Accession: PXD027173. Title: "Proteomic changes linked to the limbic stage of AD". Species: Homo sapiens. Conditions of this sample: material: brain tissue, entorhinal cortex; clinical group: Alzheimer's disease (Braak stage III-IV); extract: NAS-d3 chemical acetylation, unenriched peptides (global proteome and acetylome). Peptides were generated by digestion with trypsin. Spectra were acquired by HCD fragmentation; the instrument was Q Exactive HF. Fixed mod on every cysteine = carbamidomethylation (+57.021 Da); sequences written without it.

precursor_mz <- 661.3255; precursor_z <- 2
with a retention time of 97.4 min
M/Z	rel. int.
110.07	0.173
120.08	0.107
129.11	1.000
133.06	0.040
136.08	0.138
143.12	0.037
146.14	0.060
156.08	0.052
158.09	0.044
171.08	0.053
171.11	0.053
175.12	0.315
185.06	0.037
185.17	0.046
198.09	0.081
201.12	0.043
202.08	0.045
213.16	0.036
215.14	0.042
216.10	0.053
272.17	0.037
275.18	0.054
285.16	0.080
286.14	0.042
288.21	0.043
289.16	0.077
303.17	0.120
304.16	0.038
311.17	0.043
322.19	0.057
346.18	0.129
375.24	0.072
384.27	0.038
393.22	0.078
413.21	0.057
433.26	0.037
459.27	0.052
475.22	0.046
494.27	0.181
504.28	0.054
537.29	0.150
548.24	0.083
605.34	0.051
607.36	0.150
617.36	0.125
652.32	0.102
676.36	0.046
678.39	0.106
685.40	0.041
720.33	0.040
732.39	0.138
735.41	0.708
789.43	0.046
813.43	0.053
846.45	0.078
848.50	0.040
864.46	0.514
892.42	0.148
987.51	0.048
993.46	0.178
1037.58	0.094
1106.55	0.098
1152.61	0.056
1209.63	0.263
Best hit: QSLTCDLESLR
Estimated probability: 0.99
Molecular formula: C53H92N16O21S; Intensity explained: 22%; Backbone bonds with an ion: 9 of 10; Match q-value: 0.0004; Protein match: Glial fibrillary acidic protein (GFAP, P14136); Protein positions: 290-300; Organism: Homo sapiens; Neutral mass: 1320.636 Da; Specificity: one end was not made by the enzyme; Residues the ladder does not order: Q1-S2
Assigned peaks: y1-17 at 158.09, y1 at 175.12, b2-18 at 198.09, b2 at 216.10, y2 at 288.21, b3-18 at 311.17, y3 at 375.24, b4-17 at 413.21, y4 at 504.28, y5 at 617.36, prec-18^2 at 652.32, y6 at 732.39, y7 at 892.42, y8 at 993.46, y9 at 1106.55